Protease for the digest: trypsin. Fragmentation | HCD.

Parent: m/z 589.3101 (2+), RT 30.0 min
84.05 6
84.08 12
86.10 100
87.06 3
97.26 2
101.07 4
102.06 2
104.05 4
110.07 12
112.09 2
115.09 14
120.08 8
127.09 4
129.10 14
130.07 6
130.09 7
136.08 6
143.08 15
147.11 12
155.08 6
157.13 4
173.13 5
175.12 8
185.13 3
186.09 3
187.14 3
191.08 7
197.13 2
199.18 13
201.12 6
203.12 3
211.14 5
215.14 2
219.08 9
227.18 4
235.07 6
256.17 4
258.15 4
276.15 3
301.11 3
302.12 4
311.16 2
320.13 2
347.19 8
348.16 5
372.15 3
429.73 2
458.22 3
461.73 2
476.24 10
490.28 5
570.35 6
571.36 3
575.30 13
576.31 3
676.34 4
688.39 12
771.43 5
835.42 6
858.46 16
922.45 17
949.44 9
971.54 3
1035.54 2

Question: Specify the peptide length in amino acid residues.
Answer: Its length is 11 residues.

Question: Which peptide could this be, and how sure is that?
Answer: AALSM[Oxidation]IVQ[Deamidated]AEK, 0.99

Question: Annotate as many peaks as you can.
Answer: 84.05 = imm. E-18, 84.08 = imm. K-17, 86.10 = imm. L/I, 102.06 = imm. E, 104.05 = imm. M, 115.09 = a(2), 129.10 = y(1)-18, 130.09 = y(1)-17, 143.08 = b(2), 147.11 = y(1), 157.13 = int AL-28, 173.13 = int LS-28, 185.13 = int AL, 201.12 = int LS, 235.07 = int SM[Oxidation], 256.17 = b(3), 258.15 = y(2)-18, 276.15 = y(2), 347.19 = y(3), 348.16 = int LSM[Oxidation], 429.73 = y(8)-64(2+), 458.22 = y(4)-18, 461.73 = y(8)(2+), 476.24 = y(4), 575.30 = y(5), 688.39 = y(6), 771.43 = y(7)-64, 835.42 = y(7), 858.46 = y(8)-64, 922.45 = y(8), 971.54 = y(9)-64, 1035.54 = y(9)

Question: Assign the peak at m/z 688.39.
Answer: Peak m/z 688.39 -> y(6): the last 6 residues (IVQAEK), charge 1+.